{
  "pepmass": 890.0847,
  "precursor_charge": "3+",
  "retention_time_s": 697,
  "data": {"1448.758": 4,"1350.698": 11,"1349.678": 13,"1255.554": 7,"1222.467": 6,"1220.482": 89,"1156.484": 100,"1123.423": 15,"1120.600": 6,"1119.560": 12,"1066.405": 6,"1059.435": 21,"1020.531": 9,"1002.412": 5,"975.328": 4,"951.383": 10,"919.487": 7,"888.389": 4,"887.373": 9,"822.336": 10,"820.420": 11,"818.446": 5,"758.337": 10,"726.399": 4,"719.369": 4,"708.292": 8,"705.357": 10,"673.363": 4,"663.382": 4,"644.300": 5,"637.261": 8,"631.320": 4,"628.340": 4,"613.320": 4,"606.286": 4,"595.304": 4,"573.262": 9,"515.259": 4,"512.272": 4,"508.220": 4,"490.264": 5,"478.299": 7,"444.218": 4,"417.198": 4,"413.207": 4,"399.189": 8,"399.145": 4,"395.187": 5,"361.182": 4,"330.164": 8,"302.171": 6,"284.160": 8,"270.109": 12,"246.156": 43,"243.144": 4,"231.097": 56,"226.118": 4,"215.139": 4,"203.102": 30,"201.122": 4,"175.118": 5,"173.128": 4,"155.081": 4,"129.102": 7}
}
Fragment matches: [(175.118, "y1 +R"), (246.156, "y2 +A"), (361.182, "y3 +D"), (508.220, "y4 +M(+15.99)"), (637.261, "y5 +E"), (708.292, "y6 +A"), (822.336, "y7 +N"), (951.383, "y8 +E"), (1066.405, "y9 +D"), (1123.423, "y10 +G"), (1220.482, "y11 +P"), (231.097, "b2 +TE"), (330.164, "b3 +V"), (417.198, "b4 +S"), (631.320, "b6 +LT"), (1349.678, "b12"), (1448.758, "b13 +V"), (444.218, "y4-CH4SO"), (573.262, "y5-CH4SO"), (644.300, "y6-CH4SO"), (758.337, "y7-CH4SO"), (1002.412, "y9-CH4SO"), (1059.435, "y10-CH4SO"), (1156.484, "y11-CH4SO"), (1255.554, "y12-CH4SO"), (399.189, "b4-H2O"), (512.272, "b5-H2O"), (613.320, "b6-H2O"), (726.399, "b7-H2O"), (203.102, "a2"), (302.171, "a3"), (155.081, "int(PG)"), (173.128, "int(SL-CO)"), (201.122, "int(SL)"), (215.139, "int(LT)"), (243.144, "int(NK)"), (270.109, "int(PGD)"), (490.264, "int(KFDV)")]
First choice: TEVSLTLTNKFDVPGDENAEM(+15.99)DAR
Confidence: confident
Modified residues: oxidation on M21 | Mass error: -0.4 ppm | Matched intensity: 77% | Cleavages seen: 16 of 23 | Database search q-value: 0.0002 | Residues the ladder does not order: T1-E2, L5-T6, L7-D12

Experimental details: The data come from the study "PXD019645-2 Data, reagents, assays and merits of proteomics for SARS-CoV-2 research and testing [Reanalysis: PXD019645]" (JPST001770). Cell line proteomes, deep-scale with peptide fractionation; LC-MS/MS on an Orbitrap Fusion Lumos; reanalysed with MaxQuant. Proteins were subjected to digestion with trypsin. The instrument was Orbitrap Fusion Lumos.